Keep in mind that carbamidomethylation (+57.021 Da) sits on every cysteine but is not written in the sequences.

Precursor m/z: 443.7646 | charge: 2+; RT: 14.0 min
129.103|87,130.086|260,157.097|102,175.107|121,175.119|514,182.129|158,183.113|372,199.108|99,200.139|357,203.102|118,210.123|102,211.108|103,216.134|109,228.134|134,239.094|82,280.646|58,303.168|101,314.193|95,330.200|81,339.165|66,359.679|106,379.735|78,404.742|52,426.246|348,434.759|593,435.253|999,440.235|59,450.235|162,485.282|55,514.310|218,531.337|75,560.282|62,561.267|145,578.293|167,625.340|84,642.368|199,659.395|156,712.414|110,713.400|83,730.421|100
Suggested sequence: QVQSIRR (good)
Modified residues: none | Elemental formula: C36H67N15O11 | Precursor mass error: +0.2 ppm | Matched intensity: 56% | Backbone bonds with an ion: 4 of 6 | Protein: Beta-crystallin A4 (CRYBA4, P11842) | Location: 201-207 | Protein's organism: Bos taurus
Matched peaks:
129.103|87 (?),130.086|260 (?),157.097|102 (?),175.107|121 (?),175.119|514 (y1),182.129|158 (?),183.113|372 (?),199.108|99 (?),200.139|357 (a2),203.102|118 (?),210.123|102 (b2-H2O),211.108|103 (b2-NH3),216.134|109 (?),228.134|134 (b2),239.094|82 (?),280.646|58 (?),303.168|101 (?),314.193|95 (y2-NH3),330.200|81 (y5^2),339.165|66 (b3-NH3),359.679|106 (?),379.735|78 (y6^2),404.742|52 (?),426.246|348 (?),434.759|593 (precursor-H2O^2),435.253|999 (precursor-NH3^2),440.235|59 (?),450.235|162 (?),485.282|55 (internal QSIR),514.310|218 (y4-NH3),531.337|75 (y4),560.282|62 (?),561.267|145 (?),578.293|167 (?),625.340|84 (?),642.368|199 (y5-NH3),659.395|156 (y5),712.414|110 (b6),713.400|83 (?),730.421|100 (?)

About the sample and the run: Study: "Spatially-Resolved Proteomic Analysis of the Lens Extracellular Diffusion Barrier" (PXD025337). The material is from Bos taurus. Conditions of this sample: material: lens cortex (laser capture microdissected). The enzyme used for digestion was trypsin. Fragmentation by HCD; spectra measured on Q Exactive Plus.